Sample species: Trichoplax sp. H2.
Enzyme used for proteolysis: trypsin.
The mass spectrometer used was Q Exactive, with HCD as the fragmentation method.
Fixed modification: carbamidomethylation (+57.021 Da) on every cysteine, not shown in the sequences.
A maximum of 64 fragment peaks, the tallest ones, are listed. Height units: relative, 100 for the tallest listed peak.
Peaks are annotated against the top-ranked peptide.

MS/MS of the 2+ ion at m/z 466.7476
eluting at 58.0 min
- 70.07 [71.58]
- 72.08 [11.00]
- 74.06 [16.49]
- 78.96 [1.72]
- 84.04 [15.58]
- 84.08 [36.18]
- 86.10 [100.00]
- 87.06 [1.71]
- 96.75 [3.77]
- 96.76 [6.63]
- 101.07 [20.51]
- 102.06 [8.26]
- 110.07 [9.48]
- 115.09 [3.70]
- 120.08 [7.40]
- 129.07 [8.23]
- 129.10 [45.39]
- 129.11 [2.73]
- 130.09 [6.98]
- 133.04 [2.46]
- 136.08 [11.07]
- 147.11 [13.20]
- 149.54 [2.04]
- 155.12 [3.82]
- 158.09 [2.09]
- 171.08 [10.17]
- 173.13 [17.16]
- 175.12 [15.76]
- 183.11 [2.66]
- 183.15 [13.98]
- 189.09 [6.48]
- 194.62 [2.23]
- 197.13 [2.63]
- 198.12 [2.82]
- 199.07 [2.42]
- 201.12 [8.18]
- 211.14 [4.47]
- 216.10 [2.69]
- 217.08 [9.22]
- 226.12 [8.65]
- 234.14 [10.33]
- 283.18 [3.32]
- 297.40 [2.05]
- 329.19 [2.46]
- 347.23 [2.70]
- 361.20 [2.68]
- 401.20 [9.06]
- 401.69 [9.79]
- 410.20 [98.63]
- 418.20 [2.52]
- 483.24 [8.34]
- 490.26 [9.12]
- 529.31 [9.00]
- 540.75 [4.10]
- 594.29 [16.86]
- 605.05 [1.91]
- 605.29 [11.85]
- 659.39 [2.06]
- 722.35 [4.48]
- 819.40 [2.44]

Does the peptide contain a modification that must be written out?
Nope.

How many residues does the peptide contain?
8 amino acid residues.

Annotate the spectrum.
y1 +K = 147.11, y2 +S = 234.14, y3 +L = 347.23, y5 +SC = 594.29, y6 +Q = 722.35, y7 +P = 819.40, y7^2 = 410.20, b2 +LP = 211.14, y1-18 = 129.10, y1-17 = 130.09, y7-18^2 = 401.20, y7-17^2 = 401.69, a2 = 183.15, int LS-28 = 173.13, int LS-18 = 183.11, int PQ-28 = 198.12, int LS = 201.12, int QS = 216.10, int PQ = 226.12, imm P = 70.07, imm Q-17 = 84.04, imm K-17 = 84.08, imm L/I = 86.10, imm Q = 101.07, imm C(cam) = 133.04

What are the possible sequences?
LPQSCLSK (99%)

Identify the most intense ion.
What appears at m/z 86.10 is imm L/I, namely the immonium ion of leucine or isoleucine.

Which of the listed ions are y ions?
y1, y2, y3, y5, y6 and y7.